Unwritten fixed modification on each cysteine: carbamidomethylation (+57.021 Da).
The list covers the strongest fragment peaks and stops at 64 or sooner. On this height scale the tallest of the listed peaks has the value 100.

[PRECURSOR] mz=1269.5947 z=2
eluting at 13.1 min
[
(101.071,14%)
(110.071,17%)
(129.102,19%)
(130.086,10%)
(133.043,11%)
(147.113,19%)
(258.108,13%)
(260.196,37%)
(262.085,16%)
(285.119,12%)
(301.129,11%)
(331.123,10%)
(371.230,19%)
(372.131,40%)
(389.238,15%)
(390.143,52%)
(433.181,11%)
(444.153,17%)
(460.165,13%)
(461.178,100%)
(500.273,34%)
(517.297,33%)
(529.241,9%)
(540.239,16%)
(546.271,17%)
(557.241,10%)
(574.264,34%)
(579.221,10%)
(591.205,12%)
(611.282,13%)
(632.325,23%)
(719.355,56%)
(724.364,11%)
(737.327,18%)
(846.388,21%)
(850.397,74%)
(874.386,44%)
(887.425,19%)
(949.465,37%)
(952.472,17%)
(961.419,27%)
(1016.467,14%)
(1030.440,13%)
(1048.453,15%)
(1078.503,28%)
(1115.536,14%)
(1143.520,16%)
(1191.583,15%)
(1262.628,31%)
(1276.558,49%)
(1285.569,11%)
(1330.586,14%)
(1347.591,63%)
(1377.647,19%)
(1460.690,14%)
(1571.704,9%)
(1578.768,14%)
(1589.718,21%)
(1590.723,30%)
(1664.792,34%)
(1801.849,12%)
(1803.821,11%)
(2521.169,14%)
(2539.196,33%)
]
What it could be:
1) CTQALYHSSIDALEVMSDQELK, near certain, 99%
Elemental formula: C107H172N28O39S2; Calculated mass: 2537.1778 Da; Precursor mass error: -1.2 ppm; Intensity explained: 83%; Backbone bonds with an ion: 20 of 21; Order not shown by the fragments: C1-T2
Assigned peaks:
imm(Q) 101.07
imm(H) 110.07
y1-H2O 129.10
y1-NH3 130.09
a1 133.04
y1 147.11
QE internal 258.11
y2 260.20
b2 262.09
YH internal 301.13
SDQ internal 331.12
y3-H2O 371.23
b3-H2O 372.13
y3 389.24
b3 390.14
b4-NH3 444.15
SDQE internal 460.17
b4 461.18
y4-NH3 500.27
y4 517.30
a5 546.27
b5-NH3 557.24
b5 574.26
y5 632.33
y6 719.36
b6 737.33
a7 846.39
y7 850.40
b7 874.39
y8 949.47
b8 961.42
b9-H2O 1030.44
b9 1048.45
y9 1078.50
b10-H2O 1143.52
y10 1191.58
y11 1262.63
b11 1276.56
b12 1347.59
y12 1377.65
b13 1460.69
b14-H2O 1571.70
b14 1589.72
b14 isotope 1590.72
y15 1664.79
y16 1801.85

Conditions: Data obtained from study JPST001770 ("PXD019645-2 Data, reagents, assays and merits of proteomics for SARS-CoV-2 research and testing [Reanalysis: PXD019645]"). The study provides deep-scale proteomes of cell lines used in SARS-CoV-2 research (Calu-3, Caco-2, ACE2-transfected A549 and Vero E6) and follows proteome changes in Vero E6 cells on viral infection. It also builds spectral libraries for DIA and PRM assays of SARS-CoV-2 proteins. Proteolysis: trypsin. Acquisition instrument: Orbitrap Fusion Lumos.